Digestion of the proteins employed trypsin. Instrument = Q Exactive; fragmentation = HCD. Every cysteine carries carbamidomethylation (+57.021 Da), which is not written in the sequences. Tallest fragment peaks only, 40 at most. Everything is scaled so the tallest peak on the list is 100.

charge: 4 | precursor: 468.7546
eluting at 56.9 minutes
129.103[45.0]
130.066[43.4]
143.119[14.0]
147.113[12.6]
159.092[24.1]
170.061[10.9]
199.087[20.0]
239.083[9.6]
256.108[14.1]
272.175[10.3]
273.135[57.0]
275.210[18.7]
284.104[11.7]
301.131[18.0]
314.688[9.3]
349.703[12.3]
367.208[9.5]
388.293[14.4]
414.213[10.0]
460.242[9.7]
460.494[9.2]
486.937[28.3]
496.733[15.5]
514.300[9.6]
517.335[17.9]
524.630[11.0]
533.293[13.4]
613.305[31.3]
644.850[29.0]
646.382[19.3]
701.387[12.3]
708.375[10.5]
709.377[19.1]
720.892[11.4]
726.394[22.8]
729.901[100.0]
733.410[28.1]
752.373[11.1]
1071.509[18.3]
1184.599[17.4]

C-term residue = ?
K, that is, lysine.

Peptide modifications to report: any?
Modifications to report: none.

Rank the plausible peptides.
NWLGLNRGDLSEEIKK, probability 0.99

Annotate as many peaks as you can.
129.103 -> y1-H2O, 147.113 -> y1, 159.092 -> imm. W, 273.135 -> a2, 275.210 -> y2, 284.104 -> b2-NH3, 301.131 -> b2, 314.688 -> y5-H2O++, 367.208 -> y6++, 388.293 -> y3, 414.213 -> b3, 486.937 -> y13+++, 517.335 -> y4, 524.630 -> y14+++, 644.850 -> y11++, 646.382 -> y5, 701.387 -> y12++, 720.892 -> y13-H2O++, 729.901 -> y13++, 733.410 -> y6

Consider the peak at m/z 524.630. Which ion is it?
You are looking at y14+++ at m/z 524.630, which corresponds to the last 14 residues (LGLNRGDLSEEIKK), charge 3+.

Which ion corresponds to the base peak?
m/z: 729.901 | Ion: y13++ | Description: the last 13 residues (GLNRGDLSEEIKK), charge 2+

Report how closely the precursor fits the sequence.
The calculated m/z comes out at 468.7548, for an error of -0.4 ppm.